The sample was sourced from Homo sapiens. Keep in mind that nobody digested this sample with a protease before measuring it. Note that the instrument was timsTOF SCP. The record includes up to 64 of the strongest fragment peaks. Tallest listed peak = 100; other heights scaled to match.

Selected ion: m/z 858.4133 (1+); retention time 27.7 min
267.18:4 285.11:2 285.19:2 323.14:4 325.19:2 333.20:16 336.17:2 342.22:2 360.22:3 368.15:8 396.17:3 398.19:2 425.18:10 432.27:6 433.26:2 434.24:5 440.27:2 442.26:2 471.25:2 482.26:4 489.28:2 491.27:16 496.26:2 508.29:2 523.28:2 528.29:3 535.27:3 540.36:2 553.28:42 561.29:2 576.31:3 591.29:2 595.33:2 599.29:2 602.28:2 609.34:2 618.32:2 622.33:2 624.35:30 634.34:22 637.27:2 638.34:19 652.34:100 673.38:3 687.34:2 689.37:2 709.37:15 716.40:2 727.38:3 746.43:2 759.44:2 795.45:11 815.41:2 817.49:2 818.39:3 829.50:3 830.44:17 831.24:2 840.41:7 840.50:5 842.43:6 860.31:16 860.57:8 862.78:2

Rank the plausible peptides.
1) GYFGKVGM [99%]

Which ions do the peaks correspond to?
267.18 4 ?
285.11 2 ?
285.19 2 int. GKV
323.14 4 ?
325.19 2 ?
333.20 16 int. FGK
336.17 2 ?
342.22 2 int. GKVG
360.22 3 ?
368.15 8 b3
396.17 3 ?
398.19 2 ?
425.18 10 b4
432.27 6 int. FGKV
433.26 2 int. FGKV M+1
434.24 5 y4
440.27 2 ?
442.26 2 ?
471.25 2 ?
482.26 4 ?
489.28 2 ?
491.27 16 y5
496.26 2 int. YFGK
508.29 2 ?
523.28 2 ?
528.29 3 ?
535.27 3 b5-H2O
540.36 2 ?
553.28 42 b5
561.29 2 ?
576.31 3 ?
591.29 2 ?
595.33 2 ?
599.29 2 ?
602.28 2 ?
609.34 2 ?
618.32 2 ?
622.33 2 ?
624.35 30 a6
634.34 22 b6-H2O
637.27 2 ?
638.34 19 y6
652.34 100 b6
673.38 3 ?
687.34 2 ?
689.37 2 ?
709.37 15 b7
716.40 2 ?
727.38 3 ?
746.43 2 ?
759.44 2 ?
795.45 11 ?
815.41 2 ?
817.49 2 ?
818.39 3 ?
829.50 3 ?
830.44 17 ?
831.24 2 ?
840.41 7 precursor-H2O
840.50 5 ?
842.43 6 ?
860.31 16 ?
860.57 8 ?
862.78 2 ?

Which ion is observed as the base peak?
m/z 652.34 is identified as b6, representing the first 6 residues (GYFGKV), charge 1+.